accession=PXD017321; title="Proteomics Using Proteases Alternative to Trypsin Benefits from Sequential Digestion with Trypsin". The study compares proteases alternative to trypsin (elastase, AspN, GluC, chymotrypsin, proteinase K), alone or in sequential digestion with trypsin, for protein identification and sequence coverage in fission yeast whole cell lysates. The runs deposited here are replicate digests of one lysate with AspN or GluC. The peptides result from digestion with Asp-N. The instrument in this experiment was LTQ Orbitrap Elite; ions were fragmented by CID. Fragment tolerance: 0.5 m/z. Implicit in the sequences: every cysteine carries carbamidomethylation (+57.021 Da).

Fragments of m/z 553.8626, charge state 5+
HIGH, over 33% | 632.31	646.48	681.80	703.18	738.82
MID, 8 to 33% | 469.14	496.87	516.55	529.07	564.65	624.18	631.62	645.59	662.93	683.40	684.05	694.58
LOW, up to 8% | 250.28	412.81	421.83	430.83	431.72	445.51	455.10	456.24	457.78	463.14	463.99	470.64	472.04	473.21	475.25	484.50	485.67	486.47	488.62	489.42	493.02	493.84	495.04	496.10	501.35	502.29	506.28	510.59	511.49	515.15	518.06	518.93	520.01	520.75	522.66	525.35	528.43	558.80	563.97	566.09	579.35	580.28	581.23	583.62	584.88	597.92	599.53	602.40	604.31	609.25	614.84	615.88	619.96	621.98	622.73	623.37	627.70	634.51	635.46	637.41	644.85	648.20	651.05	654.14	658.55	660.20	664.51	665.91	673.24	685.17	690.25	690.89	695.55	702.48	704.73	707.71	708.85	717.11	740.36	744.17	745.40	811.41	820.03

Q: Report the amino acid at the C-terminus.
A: Valine, i.e. V.

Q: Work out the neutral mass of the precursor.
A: That works out to 2764.277 Da: (m/z − 1.00728) × 5.

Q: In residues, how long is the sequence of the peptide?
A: 24 residues.

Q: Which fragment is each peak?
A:
703.18	y(12)^2
738.82	b(13)^2
681.80	b(12)^2
529.07	y(9)^2
469.14	y(12)^3
516.55	y(5)

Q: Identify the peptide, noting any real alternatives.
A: DQNDKPRGFGFVNYANHECAQKAV [0.99]

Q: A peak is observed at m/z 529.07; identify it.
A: What appears at m/z 529.07 is y(9)^2, namely the last 9 residues (NHECAQKAV), charge 2+.

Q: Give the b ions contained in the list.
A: b12 and b13.

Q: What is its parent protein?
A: Polyadenylate-binding protein, cytoplasmic and nuclear (pab1, P31209), residues 295 to 318.